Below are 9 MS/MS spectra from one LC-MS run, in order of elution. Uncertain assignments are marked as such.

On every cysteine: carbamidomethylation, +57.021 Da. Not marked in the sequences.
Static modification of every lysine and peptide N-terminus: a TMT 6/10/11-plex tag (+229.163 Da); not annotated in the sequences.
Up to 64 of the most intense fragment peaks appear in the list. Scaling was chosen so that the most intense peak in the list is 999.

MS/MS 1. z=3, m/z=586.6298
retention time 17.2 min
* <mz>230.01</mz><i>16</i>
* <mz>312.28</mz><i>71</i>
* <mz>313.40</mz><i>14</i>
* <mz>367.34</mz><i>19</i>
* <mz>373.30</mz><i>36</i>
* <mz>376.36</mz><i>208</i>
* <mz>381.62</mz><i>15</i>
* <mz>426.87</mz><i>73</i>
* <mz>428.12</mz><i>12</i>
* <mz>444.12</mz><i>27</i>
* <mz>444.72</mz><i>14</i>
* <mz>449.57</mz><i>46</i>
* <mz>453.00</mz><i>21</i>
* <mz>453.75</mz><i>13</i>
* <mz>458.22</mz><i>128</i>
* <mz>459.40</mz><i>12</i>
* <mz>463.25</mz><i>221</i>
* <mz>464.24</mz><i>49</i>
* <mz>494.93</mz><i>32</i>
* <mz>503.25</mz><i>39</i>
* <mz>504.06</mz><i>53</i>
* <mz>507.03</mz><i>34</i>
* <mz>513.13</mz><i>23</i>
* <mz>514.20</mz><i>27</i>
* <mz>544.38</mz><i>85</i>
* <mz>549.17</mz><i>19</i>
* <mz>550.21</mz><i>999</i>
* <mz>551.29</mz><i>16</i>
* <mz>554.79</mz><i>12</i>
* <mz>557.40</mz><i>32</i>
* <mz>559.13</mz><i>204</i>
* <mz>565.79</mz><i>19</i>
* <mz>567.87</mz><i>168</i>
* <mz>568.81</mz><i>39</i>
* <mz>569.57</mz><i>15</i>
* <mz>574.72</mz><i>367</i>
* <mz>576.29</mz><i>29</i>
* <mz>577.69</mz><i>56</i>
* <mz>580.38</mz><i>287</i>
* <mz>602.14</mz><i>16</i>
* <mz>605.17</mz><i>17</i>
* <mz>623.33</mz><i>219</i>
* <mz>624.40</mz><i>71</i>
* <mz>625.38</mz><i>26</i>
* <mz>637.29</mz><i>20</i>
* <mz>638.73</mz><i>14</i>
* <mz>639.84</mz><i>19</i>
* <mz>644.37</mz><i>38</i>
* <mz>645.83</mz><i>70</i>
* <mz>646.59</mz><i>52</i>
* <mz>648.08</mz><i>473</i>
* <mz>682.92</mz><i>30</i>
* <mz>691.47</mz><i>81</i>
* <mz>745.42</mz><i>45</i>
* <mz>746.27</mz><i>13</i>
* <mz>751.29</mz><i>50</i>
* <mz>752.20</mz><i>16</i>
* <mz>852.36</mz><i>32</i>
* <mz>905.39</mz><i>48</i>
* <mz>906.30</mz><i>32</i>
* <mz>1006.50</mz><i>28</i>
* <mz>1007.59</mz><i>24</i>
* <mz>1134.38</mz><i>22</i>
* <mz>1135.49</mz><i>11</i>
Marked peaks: {"312.28": "y3++", "373.30": "b6++", "376.36": "y1 or y4++", "426.87": "y5++", "463.25": "y2", "464.24": "y2 13C", "557.40": "y7++", "559.13": "b9-H2O++ or b9-NH3++", "567.87": "b9++", "580.38": "p-H2O+++", "623.33": "y3", "624.40": "y3 13C", "644.37": "b5", "648.08": "b10++", "691.47": "b11++ or y10-H2O++", "745.42": "b6", "746.27": "b6 13C", "751.29": "y4", "752.20": "y4 13C", "852.36": "y5", "905.39": "b7", "906.30": "b7 13C", "1006.50": "b8", "1134.38": "b9", "1135.49": "b9 13C"}
Sequence: AGATNTCTQCSK as its M+1 isotope (confidence 99%)
PTMs: only the fixed ones
Calculated mass: 1755.8649 Da
Precursor neutral mass: 1756.868 Da (M+1 peak)

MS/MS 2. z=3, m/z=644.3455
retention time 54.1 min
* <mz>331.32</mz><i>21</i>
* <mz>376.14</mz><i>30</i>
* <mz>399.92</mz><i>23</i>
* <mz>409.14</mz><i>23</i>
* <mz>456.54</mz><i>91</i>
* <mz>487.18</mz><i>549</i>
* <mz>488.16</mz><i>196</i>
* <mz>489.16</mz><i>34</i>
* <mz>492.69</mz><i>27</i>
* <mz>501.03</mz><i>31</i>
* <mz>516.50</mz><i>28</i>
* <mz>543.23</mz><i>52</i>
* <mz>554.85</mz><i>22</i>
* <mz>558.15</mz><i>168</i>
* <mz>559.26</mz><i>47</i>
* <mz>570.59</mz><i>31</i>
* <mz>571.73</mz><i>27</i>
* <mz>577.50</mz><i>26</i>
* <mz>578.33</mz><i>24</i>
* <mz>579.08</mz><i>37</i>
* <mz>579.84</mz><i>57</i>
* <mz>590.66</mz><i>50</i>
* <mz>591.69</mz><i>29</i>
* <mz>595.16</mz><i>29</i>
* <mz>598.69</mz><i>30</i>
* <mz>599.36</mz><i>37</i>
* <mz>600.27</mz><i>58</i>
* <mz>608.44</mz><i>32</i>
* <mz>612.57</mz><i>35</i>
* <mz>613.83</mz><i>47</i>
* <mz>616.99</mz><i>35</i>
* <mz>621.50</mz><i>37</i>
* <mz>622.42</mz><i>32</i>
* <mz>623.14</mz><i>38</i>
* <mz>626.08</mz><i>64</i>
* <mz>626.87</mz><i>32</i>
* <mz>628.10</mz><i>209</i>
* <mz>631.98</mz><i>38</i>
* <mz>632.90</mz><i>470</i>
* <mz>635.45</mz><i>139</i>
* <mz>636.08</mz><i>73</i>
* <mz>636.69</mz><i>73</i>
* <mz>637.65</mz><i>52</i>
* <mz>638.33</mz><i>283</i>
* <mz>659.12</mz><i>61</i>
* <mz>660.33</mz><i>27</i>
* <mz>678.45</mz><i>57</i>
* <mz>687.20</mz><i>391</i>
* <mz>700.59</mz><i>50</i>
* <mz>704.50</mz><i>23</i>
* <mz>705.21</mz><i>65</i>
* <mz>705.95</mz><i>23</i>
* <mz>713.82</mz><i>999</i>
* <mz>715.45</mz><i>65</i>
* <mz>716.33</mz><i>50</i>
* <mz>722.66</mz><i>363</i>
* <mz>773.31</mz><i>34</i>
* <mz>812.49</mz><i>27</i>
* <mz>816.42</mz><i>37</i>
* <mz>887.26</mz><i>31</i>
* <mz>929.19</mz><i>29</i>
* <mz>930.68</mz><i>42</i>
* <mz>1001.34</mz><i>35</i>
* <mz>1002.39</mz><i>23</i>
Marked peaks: {"487.18": "y4", "488.16": "y4 13C", "558.15": "y5", "559.26": "y5 13C", "638.33": "p-H2O+++", "687.20": "b11++", "715.45": "b5", "722.66": "b12++", "773.31": "y7", "816.42": "b6", "887.26": "y8", "1001.34": "y9", "1002.39": "y9 13C"}
Sequence: TPSTVTLNNNTAPTNR as its M+1 isotope (confidence 99%)
PTMs: only the fixed ones
Calculated mass: 1929.0119 Da
Precursor neutral mass: 1930.015 Da (M+1 peak)

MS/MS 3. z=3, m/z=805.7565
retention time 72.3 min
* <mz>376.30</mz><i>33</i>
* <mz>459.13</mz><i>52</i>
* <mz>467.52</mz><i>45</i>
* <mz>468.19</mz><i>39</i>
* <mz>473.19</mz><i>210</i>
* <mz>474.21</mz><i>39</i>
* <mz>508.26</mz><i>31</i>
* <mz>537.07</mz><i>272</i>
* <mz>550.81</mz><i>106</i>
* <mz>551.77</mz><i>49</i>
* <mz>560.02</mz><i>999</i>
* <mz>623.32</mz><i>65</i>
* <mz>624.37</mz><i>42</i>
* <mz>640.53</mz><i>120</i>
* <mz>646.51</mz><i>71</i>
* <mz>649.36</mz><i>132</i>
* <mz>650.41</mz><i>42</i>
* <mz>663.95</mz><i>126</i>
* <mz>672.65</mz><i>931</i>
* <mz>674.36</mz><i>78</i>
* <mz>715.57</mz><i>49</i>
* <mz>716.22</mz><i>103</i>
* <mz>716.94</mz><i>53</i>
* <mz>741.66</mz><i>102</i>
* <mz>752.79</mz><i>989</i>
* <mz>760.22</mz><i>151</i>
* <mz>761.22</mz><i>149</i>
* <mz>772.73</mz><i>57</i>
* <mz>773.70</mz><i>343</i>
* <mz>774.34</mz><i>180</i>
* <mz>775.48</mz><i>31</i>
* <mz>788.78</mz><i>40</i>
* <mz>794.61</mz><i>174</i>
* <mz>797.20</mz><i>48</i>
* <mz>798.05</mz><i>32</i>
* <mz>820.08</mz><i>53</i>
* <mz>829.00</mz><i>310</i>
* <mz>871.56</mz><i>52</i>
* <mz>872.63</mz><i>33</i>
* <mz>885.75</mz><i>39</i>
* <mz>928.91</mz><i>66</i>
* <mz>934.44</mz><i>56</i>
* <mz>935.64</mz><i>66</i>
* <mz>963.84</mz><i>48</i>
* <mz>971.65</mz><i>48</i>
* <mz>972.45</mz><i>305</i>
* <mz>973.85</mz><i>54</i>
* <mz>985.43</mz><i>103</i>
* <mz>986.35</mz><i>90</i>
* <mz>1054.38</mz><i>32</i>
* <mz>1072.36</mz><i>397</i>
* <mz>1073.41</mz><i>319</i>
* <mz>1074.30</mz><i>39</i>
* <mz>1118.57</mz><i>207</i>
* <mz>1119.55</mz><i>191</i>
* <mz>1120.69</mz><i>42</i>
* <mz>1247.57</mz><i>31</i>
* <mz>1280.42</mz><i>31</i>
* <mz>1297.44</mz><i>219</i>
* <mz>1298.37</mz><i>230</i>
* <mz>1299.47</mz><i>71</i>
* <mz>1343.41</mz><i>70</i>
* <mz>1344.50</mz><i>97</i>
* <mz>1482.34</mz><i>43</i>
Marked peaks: {"376.30": "y1", "473.19": "y2", "474.21": "y2 13C", "560.02": "y3", "649.36": "b10++", "672.65": "y10++", "674.36": "y4", "716.22": "y11++", "741.66": "b12++", "760.22": "b5", "871.56": "b14++", "934.44": "y6", "972.45": "b16++", "985.43": "b7 or y16++", "1054.38": "b8-H2O", "1072.36": "b8", "1073.41": "b8 13C", "1118.57": "y8", "1297.44": "b10", "1343.41": "y10"}
Sequence: DTLSNPQSPQPSPYNSPK (confidence 99%)
PTMs: only the fixed ones
Calculated mass: 2414.2483 Da
Precursor neutral mass: 2414.248 Da

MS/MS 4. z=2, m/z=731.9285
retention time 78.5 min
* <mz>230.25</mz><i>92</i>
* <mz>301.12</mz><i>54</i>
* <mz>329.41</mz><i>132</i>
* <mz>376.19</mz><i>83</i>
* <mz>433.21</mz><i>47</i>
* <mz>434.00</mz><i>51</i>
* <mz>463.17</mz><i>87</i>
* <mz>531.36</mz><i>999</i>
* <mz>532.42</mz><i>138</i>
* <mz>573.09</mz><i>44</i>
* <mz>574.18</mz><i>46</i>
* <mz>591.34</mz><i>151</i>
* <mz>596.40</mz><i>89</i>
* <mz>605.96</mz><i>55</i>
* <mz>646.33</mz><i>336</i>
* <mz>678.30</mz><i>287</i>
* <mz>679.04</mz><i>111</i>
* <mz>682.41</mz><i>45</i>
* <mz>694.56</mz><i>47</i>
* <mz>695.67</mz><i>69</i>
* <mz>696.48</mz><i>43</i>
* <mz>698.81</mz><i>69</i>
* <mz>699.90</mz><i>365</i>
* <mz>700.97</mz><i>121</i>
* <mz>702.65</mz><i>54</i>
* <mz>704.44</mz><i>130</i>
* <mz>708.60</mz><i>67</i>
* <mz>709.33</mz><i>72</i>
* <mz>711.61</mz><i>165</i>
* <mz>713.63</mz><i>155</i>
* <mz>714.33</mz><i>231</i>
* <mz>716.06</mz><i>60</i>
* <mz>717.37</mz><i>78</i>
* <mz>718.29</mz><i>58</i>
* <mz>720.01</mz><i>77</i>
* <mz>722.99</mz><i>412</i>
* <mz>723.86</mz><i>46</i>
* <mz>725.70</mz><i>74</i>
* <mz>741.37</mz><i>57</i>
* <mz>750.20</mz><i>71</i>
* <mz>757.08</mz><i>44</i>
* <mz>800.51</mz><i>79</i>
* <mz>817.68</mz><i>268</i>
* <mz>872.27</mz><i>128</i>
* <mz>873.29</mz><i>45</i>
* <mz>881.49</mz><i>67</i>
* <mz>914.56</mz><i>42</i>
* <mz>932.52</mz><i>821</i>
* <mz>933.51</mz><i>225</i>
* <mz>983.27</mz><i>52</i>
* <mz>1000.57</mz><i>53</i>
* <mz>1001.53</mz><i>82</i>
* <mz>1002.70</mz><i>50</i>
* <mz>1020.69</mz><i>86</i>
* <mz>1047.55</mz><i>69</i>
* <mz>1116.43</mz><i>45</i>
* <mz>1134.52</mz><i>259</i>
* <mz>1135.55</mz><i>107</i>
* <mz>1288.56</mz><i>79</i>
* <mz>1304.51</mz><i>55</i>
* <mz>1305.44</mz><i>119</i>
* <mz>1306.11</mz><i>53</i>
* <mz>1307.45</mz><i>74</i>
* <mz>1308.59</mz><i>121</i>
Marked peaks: {"301.12": "a1", "329.41": "b1", "376.19": "y1", "463.17": "y2", "531.36": "b3", "532.42": "b3 13C", "591.34": "y3", "646.33": "b4", "704.44": "y4", "722.99": "p-H2O++", "741.37": "b5-H2O", "800.51": "y5-NH3", "817.68": "y5", "872.27": "b6", "873.29": "b6 13C", "914.56": "y6-H2O", "932.52": "y6", "933.51": "y6 13C", "1000.57": "b7", "1047.55": "y7", "1134.52": "y8", "1135.55": "y8 13C"}
Sequence: VSN[+0.9840]DIIQSK (confidence 99%)
PTMs: deamidation on N3
Calculated mass: 1461.8445 Da
Precursor neutral mass: 1461.842 Da

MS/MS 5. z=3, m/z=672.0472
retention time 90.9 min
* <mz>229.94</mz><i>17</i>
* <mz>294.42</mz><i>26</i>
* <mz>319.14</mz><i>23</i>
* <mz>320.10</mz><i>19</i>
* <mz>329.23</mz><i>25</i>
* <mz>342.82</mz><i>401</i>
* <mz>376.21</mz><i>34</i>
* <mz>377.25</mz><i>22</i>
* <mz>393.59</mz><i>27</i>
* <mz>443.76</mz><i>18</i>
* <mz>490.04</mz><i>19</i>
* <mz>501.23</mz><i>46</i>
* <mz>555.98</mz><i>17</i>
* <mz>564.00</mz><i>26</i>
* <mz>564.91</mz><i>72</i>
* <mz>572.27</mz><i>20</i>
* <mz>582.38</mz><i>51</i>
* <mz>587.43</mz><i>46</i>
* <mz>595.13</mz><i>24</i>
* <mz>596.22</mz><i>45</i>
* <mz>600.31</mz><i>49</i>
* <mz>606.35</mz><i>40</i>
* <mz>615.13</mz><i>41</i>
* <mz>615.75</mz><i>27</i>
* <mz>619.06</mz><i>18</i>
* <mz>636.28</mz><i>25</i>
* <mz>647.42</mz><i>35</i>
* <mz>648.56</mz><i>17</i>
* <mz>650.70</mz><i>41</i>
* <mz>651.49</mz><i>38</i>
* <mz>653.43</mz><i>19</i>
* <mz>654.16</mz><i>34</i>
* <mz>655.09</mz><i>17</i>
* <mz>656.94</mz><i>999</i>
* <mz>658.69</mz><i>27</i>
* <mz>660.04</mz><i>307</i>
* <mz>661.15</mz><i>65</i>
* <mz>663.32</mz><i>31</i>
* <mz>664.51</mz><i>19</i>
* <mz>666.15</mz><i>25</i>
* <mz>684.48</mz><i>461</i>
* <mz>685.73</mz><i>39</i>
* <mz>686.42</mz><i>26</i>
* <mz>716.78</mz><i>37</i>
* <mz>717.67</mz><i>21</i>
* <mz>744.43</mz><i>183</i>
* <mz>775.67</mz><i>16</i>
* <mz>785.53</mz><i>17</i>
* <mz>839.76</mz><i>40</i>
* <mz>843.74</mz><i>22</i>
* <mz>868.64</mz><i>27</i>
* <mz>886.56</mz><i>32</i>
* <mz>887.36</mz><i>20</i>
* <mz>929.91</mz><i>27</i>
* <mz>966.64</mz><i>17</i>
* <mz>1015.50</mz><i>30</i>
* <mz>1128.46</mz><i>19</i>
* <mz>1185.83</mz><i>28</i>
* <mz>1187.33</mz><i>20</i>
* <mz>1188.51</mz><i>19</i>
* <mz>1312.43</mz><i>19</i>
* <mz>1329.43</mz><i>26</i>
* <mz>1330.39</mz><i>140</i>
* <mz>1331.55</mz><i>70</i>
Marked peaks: {"294.42": "y3++", "342.82": "y4++", "376.21": "y1", "564.91": "b10++", "587.43": "y3", "656.94": "b12-H2O++", "684.48": "y4", "868.64": "y6-H2O", "886.56": "y6", "887.36": "y6 13C", "1015.50": "b9"}
Sequence: AAVGVTGN[+0.9840]DITTPPNK (confidence 85%)
PTMs: deamidation on N8
Calculated mass: 2013.1148 Da
Source protein: Microtubule-associated protein 4 (Map4, P27546)
Precursor neutral mass: 2013.120 Da

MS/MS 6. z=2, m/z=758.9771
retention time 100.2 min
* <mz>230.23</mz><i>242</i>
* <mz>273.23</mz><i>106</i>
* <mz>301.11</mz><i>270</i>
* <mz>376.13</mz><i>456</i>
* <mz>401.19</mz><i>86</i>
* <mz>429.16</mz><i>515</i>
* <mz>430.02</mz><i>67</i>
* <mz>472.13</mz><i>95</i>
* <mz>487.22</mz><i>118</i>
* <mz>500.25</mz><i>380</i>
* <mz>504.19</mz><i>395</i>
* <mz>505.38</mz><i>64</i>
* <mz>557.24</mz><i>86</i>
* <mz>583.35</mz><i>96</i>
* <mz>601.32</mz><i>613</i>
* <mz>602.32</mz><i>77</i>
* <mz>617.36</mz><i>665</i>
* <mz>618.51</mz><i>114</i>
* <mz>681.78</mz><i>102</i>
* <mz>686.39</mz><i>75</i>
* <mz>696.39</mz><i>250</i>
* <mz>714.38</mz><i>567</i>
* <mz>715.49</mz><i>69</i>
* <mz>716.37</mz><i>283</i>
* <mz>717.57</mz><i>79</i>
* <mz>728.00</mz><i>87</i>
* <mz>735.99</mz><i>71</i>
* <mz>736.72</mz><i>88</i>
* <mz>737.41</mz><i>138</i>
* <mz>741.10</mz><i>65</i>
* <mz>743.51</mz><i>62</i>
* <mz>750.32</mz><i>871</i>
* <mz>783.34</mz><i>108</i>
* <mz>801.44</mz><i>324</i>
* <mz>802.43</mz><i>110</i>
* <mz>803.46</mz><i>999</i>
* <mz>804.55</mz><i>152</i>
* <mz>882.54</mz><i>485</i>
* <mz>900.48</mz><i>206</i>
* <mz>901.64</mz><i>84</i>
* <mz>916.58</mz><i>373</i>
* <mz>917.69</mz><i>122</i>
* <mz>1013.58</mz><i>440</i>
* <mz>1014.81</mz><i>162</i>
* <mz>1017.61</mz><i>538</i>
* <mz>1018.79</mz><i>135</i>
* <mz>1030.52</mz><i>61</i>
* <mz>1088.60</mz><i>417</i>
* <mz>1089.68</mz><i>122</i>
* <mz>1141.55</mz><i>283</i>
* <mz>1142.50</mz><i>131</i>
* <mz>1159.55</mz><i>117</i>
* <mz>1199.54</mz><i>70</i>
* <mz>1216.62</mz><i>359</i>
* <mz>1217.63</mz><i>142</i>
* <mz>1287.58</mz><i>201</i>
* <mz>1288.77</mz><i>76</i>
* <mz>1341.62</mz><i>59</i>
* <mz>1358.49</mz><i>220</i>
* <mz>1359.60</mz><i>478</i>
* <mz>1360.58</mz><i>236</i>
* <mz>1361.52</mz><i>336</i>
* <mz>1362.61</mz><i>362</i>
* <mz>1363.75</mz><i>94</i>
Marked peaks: {"273.23": "a1", "301.11": "b1", "376.13": "y1", "401.19": "a2", "429.16": "b2", "430.02": "b2 13C", "472.13": "a3", "487.22": "y2-NH3", "500.25": "b3", "504.19": "y2", "505.38": "y2 13C", "583.35": "b4-H2O", "601.32": "b4", "602.32": "b4 13C", "617.36": "y3", "618.51": "y3 13C", "686.39": "a5", "696.39": "b5-H2O", "714.38": "b5", "715.49": "b5 13C", "716.37": "y4", "750.32": "p-H2O++", "783.34": "b6-H2O", "801.44": "b6", "802.43": "b6 13C", "803.46": "y5", "804.55": "y5 13C", "882.54": "b7-H2O", "900.48": "b7", "901.64": "b7 13C", "916.58": "y6", "917.69": "y6 13C", "1013.58": "b8", "1017.61": "y7", "1018.79": "y7 13C", "1088.60": "y8", "1089.68": "y8 13C", "1141.55": "b9", "1142.50": "b9 13C", "1199.54": "y9-NH3", "1216.62": "y9", "1217.63": "y9 13C"}
Sequence: AQATISVLQK (confidence 99%)
PTMs: only the fixed ones
Calculated mass: 1515.9390 Da
Precursor neutral mass: 1515.940 Da

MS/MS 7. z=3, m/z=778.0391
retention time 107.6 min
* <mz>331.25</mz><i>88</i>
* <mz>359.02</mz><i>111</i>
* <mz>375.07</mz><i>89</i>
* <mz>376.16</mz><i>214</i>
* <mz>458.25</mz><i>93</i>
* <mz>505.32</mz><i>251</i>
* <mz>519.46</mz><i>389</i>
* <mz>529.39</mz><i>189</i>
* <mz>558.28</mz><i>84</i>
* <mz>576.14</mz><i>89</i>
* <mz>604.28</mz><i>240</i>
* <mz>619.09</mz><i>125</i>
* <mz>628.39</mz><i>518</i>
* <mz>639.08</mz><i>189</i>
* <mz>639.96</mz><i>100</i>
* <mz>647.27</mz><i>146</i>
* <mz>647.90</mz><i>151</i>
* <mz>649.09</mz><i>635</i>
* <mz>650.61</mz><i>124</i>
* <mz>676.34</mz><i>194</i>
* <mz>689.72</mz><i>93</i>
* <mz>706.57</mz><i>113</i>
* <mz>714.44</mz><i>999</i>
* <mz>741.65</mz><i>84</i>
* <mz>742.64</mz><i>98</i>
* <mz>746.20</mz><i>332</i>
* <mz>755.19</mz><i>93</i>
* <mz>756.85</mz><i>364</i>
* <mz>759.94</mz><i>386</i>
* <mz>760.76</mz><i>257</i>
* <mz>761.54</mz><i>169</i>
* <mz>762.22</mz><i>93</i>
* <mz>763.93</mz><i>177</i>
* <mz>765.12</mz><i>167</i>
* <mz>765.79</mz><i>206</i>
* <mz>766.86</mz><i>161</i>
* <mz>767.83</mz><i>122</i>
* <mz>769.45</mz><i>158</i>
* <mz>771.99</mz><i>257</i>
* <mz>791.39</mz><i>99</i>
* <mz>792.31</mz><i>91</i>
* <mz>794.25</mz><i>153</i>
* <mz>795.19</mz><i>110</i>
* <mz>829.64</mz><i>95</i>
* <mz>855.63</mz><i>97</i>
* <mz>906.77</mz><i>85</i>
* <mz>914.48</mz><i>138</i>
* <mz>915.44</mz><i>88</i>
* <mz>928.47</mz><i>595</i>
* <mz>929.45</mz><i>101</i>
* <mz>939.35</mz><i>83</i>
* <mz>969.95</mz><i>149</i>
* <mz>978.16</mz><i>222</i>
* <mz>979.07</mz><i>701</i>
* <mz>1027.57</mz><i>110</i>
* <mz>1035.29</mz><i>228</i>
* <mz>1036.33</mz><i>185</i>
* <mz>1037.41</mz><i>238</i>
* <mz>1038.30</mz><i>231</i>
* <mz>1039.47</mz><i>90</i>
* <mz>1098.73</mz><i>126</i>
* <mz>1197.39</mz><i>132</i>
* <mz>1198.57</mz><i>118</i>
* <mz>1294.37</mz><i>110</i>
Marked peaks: {"376.16": "y1", "505.32": "y2", "519.46": "b8++", "647.27": "b4", "647.90": "y9++", "649.09": "b10++", "676.34": "y4", "706.57": "b11++", "769.45": "y12++", "791.39": "y5", "794.25": "b5", "1035.29": "y7", "1036.33": "y7 13C", "1037.41": "b8", "1197.39": "b9", "1198.57": "b9 13C"}
Sequence: LCSGFSGVCVDEDGNEK as its M+1 isotope (confidence 99%)
PTMs: only the fixed ones
Calculated mass: 2330.0924 Da
Source protein: von Willebrand factor (Vwf, Q8CIZ8)
Precursor neutral mass: 2331.095 Da (M+1 peak)

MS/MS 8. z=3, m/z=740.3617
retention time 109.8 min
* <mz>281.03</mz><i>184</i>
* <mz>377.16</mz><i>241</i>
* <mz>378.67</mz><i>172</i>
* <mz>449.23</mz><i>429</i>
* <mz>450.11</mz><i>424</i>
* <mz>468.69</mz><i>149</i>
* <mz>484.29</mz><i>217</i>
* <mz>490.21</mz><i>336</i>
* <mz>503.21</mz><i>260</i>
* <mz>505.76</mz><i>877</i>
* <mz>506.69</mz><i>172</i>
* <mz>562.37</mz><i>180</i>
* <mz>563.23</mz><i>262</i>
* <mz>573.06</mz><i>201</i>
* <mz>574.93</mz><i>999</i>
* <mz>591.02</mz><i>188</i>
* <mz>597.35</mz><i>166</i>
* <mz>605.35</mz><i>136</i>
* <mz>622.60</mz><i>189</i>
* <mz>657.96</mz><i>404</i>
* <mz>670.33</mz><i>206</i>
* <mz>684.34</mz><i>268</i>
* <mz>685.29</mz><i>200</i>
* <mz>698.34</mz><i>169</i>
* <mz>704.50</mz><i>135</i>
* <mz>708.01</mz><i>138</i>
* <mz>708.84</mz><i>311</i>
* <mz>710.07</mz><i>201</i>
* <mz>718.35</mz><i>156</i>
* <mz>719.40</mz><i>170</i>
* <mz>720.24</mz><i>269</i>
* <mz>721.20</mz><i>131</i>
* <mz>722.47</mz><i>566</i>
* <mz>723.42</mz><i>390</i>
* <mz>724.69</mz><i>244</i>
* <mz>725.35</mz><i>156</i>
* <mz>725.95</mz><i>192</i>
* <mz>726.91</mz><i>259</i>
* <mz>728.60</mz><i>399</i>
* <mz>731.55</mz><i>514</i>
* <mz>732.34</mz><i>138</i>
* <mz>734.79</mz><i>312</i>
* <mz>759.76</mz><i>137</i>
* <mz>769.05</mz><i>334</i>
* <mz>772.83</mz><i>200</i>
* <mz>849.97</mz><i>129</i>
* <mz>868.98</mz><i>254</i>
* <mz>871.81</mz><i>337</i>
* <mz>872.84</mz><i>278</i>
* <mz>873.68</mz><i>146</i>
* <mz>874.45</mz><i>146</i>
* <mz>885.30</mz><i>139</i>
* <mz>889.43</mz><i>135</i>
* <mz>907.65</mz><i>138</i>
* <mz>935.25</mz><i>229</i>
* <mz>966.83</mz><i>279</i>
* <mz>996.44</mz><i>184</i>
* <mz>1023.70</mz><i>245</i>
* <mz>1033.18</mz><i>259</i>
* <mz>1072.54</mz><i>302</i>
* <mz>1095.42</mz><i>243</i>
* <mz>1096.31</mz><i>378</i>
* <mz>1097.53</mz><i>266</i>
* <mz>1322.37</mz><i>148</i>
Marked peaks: {"449.23": "b6++", "468.69": "y8++", "505.76": "b7++", "562.37": "b8++", "670.33": "b4", "722.47": "b10++", "725.35": "y12++", "871.81": "y15++", "935.25": "y8", "1095.42": "y9"}
Sequence: MDGHVQLICCSVDGEIR as its M+1 isotope (confidence 98%)
PTMs: only the fixed ones
Calculated mass: 2217.0543 Da
Source protein: BBSome complex member BBS2 (Bbs2, Q9CWF6)
Precursor neutral mass: 2218.063 Da (M+1 peak)

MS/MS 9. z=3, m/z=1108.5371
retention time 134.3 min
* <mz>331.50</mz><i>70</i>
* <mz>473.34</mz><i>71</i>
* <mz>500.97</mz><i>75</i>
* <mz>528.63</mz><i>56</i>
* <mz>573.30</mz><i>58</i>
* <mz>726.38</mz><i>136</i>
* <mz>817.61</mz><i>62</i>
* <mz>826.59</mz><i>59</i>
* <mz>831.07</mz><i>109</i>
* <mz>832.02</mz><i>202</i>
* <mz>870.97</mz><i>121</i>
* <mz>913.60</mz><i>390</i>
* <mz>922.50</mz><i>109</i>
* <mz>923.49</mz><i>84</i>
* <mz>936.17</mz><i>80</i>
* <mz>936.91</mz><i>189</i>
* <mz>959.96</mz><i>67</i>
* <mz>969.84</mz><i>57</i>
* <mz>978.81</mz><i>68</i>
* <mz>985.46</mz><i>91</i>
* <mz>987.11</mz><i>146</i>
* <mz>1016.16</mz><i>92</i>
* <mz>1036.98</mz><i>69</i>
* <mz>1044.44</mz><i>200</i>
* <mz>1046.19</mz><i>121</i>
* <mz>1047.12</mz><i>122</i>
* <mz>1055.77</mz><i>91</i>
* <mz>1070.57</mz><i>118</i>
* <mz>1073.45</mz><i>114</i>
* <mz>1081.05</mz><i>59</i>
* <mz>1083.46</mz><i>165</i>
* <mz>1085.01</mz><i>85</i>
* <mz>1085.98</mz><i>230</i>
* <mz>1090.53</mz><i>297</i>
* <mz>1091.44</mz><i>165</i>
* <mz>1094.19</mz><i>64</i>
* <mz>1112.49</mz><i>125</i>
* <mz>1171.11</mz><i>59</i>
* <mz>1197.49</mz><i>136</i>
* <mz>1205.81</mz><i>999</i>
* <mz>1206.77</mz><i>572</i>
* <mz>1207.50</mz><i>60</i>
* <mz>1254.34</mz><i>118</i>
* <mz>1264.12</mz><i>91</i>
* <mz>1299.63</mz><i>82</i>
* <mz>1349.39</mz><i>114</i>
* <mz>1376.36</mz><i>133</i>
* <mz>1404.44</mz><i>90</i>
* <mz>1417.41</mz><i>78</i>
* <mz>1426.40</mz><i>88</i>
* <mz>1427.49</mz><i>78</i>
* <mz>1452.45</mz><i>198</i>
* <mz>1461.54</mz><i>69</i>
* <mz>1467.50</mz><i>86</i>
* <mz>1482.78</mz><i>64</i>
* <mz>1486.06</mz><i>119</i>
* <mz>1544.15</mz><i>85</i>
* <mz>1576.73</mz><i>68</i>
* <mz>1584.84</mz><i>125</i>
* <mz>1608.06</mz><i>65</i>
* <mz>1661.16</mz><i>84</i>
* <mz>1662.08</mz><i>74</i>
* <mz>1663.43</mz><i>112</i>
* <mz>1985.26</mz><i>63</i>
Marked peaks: {"573.30": "b3", "726.38": "y11++", "936.91": "b15++", "985.46": "b16++", "1112.49": "y8-NH3", "1205.81": "y20++", "1376.36": "y23++", "1482.78": "b12-NH3"}
Sequence: EN[+0.9840]VPEDSRPSTGYPLPPQIFNECQYR (confidence 35%) / ENVPEDSRPSTGYPLPPQIFNECQYR as its M+1 isotope (confidence 5%)
Precursor neutral mass: 3322.589 Da

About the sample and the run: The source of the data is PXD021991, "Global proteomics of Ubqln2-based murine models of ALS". The study covers Homo sapiens and Mus musculus. Recorded for this sample: material: hippocampus; tmt channels: Ubqln2 knockout and wild type littermates mixed; method: TMT10-plex SPS-MS3, Orbitrap Fusion; fraction: 3. The peptides result from digestion with trypsin. Fragmentation used: CID. Low-resolution MS/MS; allow 0.5 m/z on fragment masses.